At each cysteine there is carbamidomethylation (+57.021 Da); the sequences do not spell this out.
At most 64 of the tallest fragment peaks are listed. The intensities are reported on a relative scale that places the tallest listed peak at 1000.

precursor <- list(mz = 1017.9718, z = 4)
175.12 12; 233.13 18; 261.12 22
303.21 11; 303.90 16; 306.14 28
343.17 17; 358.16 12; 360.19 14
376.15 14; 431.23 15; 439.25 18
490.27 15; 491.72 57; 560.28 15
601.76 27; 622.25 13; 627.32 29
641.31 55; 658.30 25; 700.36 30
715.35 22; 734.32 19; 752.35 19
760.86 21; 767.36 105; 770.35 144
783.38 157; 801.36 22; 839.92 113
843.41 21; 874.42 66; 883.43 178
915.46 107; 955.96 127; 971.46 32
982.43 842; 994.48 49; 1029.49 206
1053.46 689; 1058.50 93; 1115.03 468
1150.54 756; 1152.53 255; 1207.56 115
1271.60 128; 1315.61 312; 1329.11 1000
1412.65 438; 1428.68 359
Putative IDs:
- RGEPPFSMDANLLHISYEGNALEDPYVAPDESMFTR [almost certain, 99%]
Modifications: none | Formula: C179H266N46O59S2 | Monoisotopic mass: 4067.8670 Da | Share of listed intensity explained: 91% | Bond coverage: 19 of 35 | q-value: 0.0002 | Source protein: argininosuccinate synthase (PPAR00522_LOCUS6991, A0A7S0YDN8) | Position in protein: 213-248
Matched peaks:
m/z 175.12: y1
m/z 233.13: int PY-CO
m/z 261.12: int PY
m/z 343.17: b3
m/z 358.16: int LED
m/z 360.19: int PYV
m/z 376.15: int DPY
m/z 431.23: int PYVA
m/z 491.72: y8^2
m/z 560.28: b15^3
m/z 601.76: b11^2
m/z 641.31: y5
m/z 658.30: b12^2
m/z 767.36: b21^3
m/z 770.35: y6
m/z 783.38: b14^2
m/z 839.92: b15^2
m/z 874.42: b16-H2O^2
m/z 883.43: b16^2
m/z 955.96: b17-H2O^2
m/z 982.43: y8
m/z 994.48: y26^3
m/z 1029.49: b18^2
m/z 1053.46: y9
m/z 1115.03: b20^2
m/z 1150.54: b21^2
m/z 1152.53: y10
m/z 1271.60: b23^2
m/z 1315.61: b12
m/z 1329.11: b24^2
m/z 1412.65: y12
m/z 1428.68: b13

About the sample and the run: Organism: Polytomella sp. SAG 198.80. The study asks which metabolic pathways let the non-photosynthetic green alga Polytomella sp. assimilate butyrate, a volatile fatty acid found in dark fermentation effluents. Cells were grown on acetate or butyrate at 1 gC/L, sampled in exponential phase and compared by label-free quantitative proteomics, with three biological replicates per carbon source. Sample conditions: strain: SAG 198.80; material: cells; medium: HBP medium with butyrate (1 gC/L); time: exponential growth phase. Enzyme used for proteolysis: trypsin. Acquisition was done on Q Exactive HF.